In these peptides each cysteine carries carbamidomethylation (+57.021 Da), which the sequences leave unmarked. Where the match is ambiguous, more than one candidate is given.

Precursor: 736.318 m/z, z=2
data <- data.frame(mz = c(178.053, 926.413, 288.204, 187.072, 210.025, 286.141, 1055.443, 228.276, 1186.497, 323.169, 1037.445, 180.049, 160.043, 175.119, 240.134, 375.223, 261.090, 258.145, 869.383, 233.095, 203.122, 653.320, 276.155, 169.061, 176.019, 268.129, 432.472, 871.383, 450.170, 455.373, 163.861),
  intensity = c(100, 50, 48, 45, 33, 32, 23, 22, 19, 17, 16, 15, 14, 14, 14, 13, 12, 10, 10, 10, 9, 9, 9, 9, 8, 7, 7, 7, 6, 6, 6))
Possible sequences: {"EGVMEGSEYDVEK": "99%"}
Modifications: none | Molecular formula: C61H94N14O26S | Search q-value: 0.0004 | Measured neutral mass: 1470.621 Da
Peak assignments:
- b_2-H2O, 169.06
- b_2, 187.07
- internal ME-CO, 233.10
- a_3, 258.15
- internal ME, 261.09
- b_3-H2O, 268.13
- y_2, 276.16
- b_3, 286.14
- y_3, 375.22
- y_5, 653.32
- y_7, 869.38
- y_8, 926.41
- y_9-H2O, 1037.45
- y_9, 1055.44
- y_10, 1186.50

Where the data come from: Source organism: Temnothorax nylanderi. Cleavage enzyme: trypsin. Peptides were fragmented with HCD and the spectra were recorded on Q Exactive HF.